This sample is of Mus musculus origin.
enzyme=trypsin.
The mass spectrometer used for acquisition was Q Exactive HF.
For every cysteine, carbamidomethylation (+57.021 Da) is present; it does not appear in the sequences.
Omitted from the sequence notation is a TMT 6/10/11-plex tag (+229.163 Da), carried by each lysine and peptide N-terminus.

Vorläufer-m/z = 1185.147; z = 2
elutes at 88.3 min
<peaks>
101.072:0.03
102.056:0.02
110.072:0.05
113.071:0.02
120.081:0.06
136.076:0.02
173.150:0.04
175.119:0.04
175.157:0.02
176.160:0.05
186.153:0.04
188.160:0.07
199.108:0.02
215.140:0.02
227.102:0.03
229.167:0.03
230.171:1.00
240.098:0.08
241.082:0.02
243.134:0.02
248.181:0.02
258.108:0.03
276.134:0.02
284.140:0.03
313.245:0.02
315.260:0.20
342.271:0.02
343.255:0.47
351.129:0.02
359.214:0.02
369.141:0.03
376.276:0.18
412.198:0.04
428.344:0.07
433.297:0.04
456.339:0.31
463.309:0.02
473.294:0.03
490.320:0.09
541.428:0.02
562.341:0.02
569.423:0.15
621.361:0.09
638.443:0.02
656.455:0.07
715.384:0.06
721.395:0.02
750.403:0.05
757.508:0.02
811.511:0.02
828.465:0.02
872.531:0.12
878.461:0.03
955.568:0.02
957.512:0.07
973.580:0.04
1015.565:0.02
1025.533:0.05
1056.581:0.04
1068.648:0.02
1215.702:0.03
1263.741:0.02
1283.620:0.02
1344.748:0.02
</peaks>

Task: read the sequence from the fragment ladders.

From precursor m/z 1185.147 and charge 2+, the neutral mass comes to 2368.279 Da.

The y-ion series, read from the C-terminus, with a start of 19.018 (water plus a proton):
y1 376.276: +357.258 = K(+229.16)
y2 490.320: +114.044 = N
y3 621.361: +131.041 = M
y4 750.403: +129.042 = E
y5 878.461: +128.058 = Q
y6 1025.533: +147.072 = F
y8 1283.620: +258.087 = maybe E + E
Step from the last y ion to MH+: 1085.67 = an open gap

b ions read from the N-terminal end; the starting point is a proton (1.007):
b1 343.255: +342.248 = L/I with the terminal +229.16
b2 456.339: +113.084 = L/I
b3 569.423: +113.084 = L/I
b4 656.455: +87.032 = S
b5 757.508: +101.053 = T
b6 872.531: +115.023 = D
b7 973.580: +101.049 = T
b9 1215.702: +242.122 = possibly E + L/I
b10 1344.748: +129.046 = E

Across the two ladders, b 973.580 to the complement of y 1283.620: 113.09 = L/I
Across the two ladders, b 1215.702 to the complement of y 1283.620: 129.03 = E

Peptide: LILSTDTLEEFQEMNK | calculated mass: 2368.260 Da. The masses do not tell L from I, so that choice is not read from the ladders.

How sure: confident
Fragment ions: 376.276: y1, 490.320: y2, 621.361: y3, 750.403: y4, 878.461: y5, 1025.533: y6, 1283.620: y8, 343.255: b1, 456.339: b2, 569.423: b3, 656.455: b4, 757.508: b5, 872.531: b6, 973.580: b7, 1215.702: b9, 1344.748: b10, 473.294: y2-NH3, 638.443: b4-H2O, 955.568: b7-H2O, 1068.648: b8-H2O, 315.260: a1, 428.344: a2, 541.428: a3, 215.140: internal TL, 240.098: internal QE-H2O, 243.134: internal LE, 258.108: internal QE, 276.134: internal FQ, 101.072: imm Q, 102.056: imm E, 120.081: imm F, 230.171: intact tag